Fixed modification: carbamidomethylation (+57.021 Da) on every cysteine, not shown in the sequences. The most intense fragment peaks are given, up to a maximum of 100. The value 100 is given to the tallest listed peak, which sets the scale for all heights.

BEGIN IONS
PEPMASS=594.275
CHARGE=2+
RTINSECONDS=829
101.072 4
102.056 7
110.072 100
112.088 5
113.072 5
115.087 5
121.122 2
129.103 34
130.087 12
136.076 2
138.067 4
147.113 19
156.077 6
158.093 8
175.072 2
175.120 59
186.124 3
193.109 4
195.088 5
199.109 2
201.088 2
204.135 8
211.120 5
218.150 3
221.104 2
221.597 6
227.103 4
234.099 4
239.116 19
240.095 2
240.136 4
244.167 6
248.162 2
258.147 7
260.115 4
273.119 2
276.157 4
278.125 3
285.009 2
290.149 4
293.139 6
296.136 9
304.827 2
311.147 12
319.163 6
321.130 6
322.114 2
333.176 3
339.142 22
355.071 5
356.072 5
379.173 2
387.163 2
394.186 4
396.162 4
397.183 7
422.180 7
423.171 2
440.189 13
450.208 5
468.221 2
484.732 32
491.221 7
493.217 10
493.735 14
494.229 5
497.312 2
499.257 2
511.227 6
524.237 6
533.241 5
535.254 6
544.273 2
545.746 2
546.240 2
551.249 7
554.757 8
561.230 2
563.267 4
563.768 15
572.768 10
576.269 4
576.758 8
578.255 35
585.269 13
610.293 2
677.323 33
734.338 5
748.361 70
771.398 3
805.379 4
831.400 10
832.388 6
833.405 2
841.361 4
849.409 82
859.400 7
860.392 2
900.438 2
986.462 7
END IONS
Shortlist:
- [Carbamyl]-GTHTAVSSNDR | high
Formula: C45H74N18O20
Theoretical neutral mass: 1186.5327 Da
Share of listed intensity explained: 64%
Protein's organism: Homo sapiens
Observed mass: 1186.535 Da
Residues whose order the peaks leave open: G1-T2, S8-N9
What each peak is:
y1: 175.12
y2: 290.15
y4: 491.22
y5: 578.26
y6: 677.32
y7: 748.36
y8: 849.41
y9: 986.46
y9++: 493.74
b3: 339.14
b4: 440.19
b5: 511.23
b6: 610.29
y1-NH3: 158.09
y2-NH3: 273.12
y3-NH3: 387.16
y5-NH3: 561.23
y8-H2O: 831.40
y8-NH3: 832.39
y9-H2O++: 484.73
y10-H2O++: 535.25
b3-H2O: 321.13
b4-H2O: 422.18
b5-H2O: 493.22
a3: 311.15
p-H2O++: 585.27
int. SS: 175.07
int. TH-CO: 211.12
int. TH-H2O: 221.10
int. TH: 239.12
int. AVS-H2O: 240.14
int. AVS: 258.15
imm. H: 110.07
imm. R-NH3: 112.09

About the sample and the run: The analysed material came from Homo sapiens. The sample: material: liver tissue; method: LC-MS/MS, Q Exactive HF. Cleavage enzyme: trypsin. MS/MS fragmentation: HCD.